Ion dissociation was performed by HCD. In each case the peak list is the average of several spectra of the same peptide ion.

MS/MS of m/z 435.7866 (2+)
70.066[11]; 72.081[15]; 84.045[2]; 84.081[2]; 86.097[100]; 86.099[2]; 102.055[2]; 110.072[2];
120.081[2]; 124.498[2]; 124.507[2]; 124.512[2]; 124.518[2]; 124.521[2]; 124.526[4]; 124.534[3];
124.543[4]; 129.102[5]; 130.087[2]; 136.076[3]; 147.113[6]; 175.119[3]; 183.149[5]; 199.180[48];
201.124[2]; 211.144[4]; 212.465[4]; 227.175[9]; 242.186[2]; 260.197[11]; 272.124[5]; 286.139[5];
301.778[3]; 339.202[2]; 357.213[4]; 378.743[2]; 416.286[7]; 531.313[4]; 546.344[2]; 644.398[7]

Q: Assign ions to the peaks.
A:
immonium V 72.081
immonium K-NH3 84.081
immonium L/I 86.097
y1-H2O 129.102
y1-NH3 130.087
y1 147.113
a2 199.180
b2 227.175
y2-H2O 242.186
y2 260.197
int(DGV) 272.124
int(IDG) 286.139
y4 416.286
y5 531.313
y6 644.398

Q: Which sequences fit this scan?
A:
  LIIDGVLK, probability 0.99

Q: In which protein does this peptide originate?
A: Glc operon transcriptional activator (glcC, P0ACL5), residues 19 to 26.

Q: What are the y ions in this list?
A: y1, y2, y4, y5 and y6.

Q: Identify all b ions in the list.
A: b2.